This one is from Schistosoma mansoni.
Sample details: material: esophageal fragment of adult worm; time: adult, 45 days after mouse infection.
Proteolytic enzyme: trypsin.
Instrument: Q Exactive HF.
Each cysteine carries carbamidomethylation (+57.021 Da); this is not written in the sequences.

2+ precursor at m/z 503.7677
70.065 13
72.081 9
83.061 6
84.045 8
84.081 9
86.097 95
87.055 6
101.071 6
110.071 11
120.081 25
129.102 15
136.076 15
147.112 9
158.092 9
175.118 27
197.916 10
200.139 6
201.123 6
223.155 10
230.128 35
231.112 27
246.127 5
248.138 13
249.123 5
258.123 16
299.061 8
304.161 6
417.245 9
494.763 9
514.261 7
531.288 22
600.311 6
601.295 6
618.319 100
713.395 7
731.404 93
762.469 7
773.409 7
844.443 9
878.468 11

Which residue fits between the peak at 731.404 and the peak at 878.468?
The distance between the peaks is 147.064, which fits the residue mass of phenylalanine (F), 147.068.

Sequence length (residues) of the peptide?
8 amino acid residues.

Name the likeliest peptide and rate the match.
1) QFLSNLER [99%]

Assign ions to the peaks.
m/z 618.32: y5
m/z 86.10: L/I immonium
m/z 731.40: y6
m/z 175.12: y1
m/z 120.08: F immonium
m/z 531.29: y4
m/z 258.12: b2-18
m/z 248.14: a2
m/z 878.47: y7
m/z 158.09: y1-17
m/z 494.76: precursor-18^2+
m/z 417.25: y3
m/z 84.05: E-18 immonium
m/z 713.40: y6-18
m/z 514.26: y4-17
m/z 101.07: a1
m/z 600.31: y5-18
m/z 304.16: y2
m/z 201.12: int(LS)
m/z 87.06: N immonium
m/z 601.30: y5-17